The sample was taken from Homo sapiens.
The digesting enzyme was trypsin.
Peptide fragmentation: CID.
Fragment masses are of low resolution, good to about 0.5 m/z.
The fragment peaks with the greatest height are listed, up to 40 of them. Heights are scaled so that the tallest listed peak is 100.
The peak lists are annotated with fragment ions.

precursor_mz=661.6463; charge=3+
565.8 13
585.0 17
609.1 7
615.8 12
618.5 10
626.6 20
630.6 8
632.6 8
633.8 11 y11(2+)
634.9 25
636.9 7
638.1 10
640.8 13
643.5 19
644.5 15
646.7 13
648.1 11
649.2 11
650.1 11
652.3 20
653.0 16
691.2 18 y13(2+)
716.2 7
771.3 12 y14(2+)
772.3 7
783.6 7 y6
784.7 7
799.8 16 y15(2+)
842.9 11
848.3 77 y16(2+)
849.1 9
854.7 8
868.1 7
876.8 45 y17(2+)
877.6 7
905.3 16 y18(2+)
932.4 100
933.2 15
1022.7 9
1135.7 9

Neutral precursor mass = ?
A neutral mass of 1981.917 Da follows from (m/z − 1.00728) × 3.

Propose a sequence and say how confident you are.
C(+71.04)GGPGC(+57.02)GGLVTVAHNAWQK [0.90]

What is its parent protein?
Laminin subunit beta-1 (LAMB1, P07942), residues 1425 to 1443.

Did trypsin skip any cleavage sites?
None present.

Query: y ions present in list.
y6, y11, y13, y14, y15, y16, y17 and y18.